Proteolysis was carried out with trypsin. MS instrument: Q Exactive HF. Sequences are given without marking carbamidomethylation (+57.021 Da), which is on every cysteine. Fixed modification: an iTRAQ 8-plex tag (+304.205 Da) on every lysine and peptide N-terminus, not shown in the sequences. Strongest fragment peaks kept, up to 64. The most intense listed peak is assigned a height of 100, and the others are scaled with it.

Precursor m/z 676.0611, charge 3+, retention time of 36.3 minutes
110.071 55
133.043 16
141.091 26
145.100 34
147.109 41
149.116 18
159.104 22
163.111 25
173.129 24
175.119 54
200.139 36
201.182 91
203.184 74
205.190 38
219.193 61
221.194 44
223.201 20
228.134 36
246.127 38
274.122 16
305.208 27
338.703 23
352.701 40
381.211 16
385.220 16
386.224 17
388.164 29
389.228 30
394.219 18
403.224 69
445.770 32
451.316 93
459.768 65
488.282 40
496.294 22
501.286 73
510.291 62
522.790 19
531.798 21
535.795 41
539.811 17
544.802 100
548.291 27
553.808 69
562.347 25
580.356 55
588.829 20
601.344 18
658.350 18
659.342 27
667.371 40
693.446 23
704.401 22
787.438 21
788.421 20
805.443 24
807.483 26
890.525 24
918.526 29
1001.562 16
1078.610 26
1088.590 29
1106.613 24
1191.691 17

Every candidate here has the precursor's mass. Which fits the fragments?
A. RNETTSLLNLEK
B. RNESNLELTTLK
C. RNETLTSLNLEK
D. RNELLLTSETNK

The answer is RNETLTSLNLEK, option C. Matched b and y ions by option: 12 for A, 4 for B, 15 for C and 4 for D.

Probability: 99%
Assigned peaks:
* 451.32 = y1
* 580.36 = y2
* 693.45 = y3
* 807.48 = y4
* 704.40 = b3
* 352.70 = b3++
* 805.44 = b4
* 403.22 = b4++
* 918.53 = b5
* 459.77 = b5++
* 510.29 = b6++
* 1106.61 = b7
* 553.81 = b7++
* 667.37 = b9++
* 788.42 = b11++
* 562.35 = y2-H2O
* 787.44 = b4-H2O
* 394.22 = b4-H2O++
* 1001.56 = b6-H2O
* 501.29 = b6-H2O++
* 1088.59 = b7-H2O
* 544.80 = b7-H2O++
* 601.34 = b8-H2O++
* 1078.61 = a7
* 200.14 = int LN-CO
* 228.13 = int LN